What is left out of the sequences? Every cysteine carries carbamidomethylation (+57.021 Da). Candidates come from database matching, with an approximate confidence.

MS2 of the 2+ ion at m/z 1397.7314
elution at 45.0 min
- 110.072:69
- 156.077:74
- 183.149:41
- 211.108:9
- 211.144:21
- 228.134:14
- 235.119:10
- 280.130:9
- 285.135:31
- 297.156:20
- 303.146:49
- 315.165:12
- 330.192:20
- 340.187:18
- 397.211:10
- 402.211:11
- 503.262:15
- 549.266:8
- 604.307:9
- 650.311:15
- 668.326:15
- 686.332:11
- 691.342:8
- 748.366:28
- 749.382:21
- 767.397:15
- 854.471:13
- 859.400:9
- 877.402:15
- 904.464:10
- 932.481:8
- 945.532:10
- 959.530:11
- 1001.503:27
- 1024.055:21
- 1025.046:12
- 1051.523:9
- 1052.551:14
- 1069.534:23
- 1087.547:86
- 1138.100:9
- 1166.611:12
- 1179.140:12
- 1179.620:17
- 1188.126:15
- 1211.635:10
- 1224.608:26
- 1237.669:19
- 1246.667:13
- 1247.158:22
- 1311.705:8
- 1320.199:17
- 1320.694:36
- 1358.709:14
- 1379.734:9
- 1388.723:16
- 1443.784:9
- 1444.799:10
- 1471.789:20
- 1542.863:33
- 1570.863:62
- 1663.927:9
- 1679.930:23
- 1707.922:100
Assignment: LNSVQSSERPLFLVHPIEGSTTVFH
Certainty: 99%
PTMs: none
Monoisotopic mass: 2793.4450 Da
Error: +1.2 ppm
Share of listed intensity explained: 82%
Cleavages seen: 16 of 24
Source protein: Fatty acid synthase (FASN, P49327)
Protein positions: 2234-2258
Observed mass: 2793.448 Da
Fragment ions: 156.077 -> y1 | 303.146 -> y2 | 402.211 -> y3 | 503.262 -> y4 | 604.307 -> y5 | 691.342 -> y6 | 748.366 -> y7 | 877.402 -> y8 | 1087.547 -> y10 | 1224.608 -> y11 | 228.134 -> b2 | 315.165 -> b3 | 1001.503 -> b9 | 1211.635 -> b11 | 1358.709 -> b12 | 1471.789 -> b13 | 1570.863 -> b14 | 1707.922 -> b15 | 854.471 -> b15++ | 959.530 -> b17++ | 1024.055 -> b18++ | 1052.551 -> b19++ | 1246.667 -> b23++ | 1320.199 -> b24++ | 285.135 -> y2-H2O | 859.400 -> y8-H2O | 1069.534 -> y10-H2O | 211.108 -> b2-NH3 | 297.156 -> b3-H2O | 397.211 -> b4-NH3 | 1138.100 -> b21-NH3++ | 1188.126 -> b22-H2O++ | 1237.669 -> b23-H2O++ | 1311.705 -> b24-NH3++ | 1542.863 -> a14 | 1679.930 -> a15 | 1388.723 -> precursor-H2O++ | 183.149 -> internal-PL-CO | 211.144 -> internal-PL | 235.119 -> internal-HP | 340.187 -> internal-PIE | 110.072 -> imm H | 1247.158 -> b23++ isotope | 1320.694 -> b24++ isotope

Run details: Sample organism: Homo sapiens. Fragment ions were generated by HCD.